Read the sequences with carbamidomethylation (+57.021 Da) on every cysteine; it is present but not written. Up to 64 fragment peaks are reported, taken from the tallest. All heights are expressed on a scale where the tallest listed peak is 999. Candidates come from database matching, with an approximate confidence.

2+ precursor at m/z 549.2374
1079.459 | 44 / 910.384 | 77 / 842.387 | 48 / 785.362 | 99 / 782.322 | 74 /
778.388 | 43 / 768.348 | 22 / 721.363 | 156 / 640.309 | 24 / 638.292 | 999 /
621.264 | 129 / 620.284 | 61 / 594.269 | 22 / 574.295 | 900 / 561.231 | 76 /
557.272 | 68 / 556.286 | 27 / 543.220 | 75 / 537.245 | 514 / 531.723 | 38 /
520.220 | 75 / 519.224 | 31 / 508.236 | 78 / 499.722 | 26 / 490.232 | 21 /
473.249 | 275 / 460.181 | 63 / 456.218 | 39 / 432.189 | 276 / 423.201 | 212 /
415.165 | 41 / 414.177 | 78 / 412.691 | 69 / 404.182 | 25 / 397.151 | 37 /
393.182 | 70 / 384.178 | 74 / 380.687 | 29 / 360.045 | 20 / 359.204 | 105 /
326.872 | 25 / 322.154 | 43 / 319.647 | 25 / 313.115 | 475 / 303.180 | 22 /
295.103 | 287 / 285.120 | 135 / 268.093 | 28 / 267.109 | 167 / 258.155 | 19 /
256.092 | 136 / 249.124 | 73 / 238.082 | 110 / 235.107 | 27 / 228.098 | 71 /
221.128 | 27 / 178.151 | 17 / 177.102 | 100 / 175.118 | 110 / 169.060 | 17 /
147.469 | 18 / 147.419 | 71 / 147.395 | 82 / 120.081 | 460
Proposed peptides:
* [Gln->pyro-Glu]-QGSGFTNTM[Oxidation]R (confident)
Calculated mass: 1096.4608 Da | Precursor error: -0.5 ppm | Explained intensity: 82% | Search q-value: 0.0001 | Measured neutral mass: 1096.460 Da
Labelled peaks:
120.08,imm(F)
169.06,b2
175.12,y1
221.13,internal FT-CO
228.10,a3
238.08,b3-H2O
249.12,internal FT
256.09,b3
258.16,y2-CH4SO
285.12,a4
295.10,b4-H2O
313.12,b4
319.65,y5^2
322.15,y2
359.20,y3-CH4SO
384.18,y6-H2O^2
393.18,y6^2
412.69,y7-H2O^2
423.20,y3
432.19,a5
460.18,b5
473.25,y4-CH4SO
519.22,y4-H2O
520.22,y4-NH3
537.25,y4
543.22,b6-H2O
561.23,b6
574.30,y5-CH4SO
620.28,y5-H2O
621.26,y5-NH3
638.29,y5
721.36,y6-CH4SO
778.39,y7-CH4SO
785.36,y6
842.39,y7

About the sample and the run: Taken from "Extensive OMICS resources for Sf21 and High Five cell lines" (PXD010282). Species in the dataset: Spodoptera frugiperda and Trichoplusia ni. Conditions of this sample: strain: High Five; material: cells; extract: tryptic peptides, high pH reversed-phase prefractionated; method: MaxQuant Andromeda peak list, HCD FTMS. Proteins were cut into peptides with trypsin. The software merged each recognised isotope cluster into one peak at charge 1.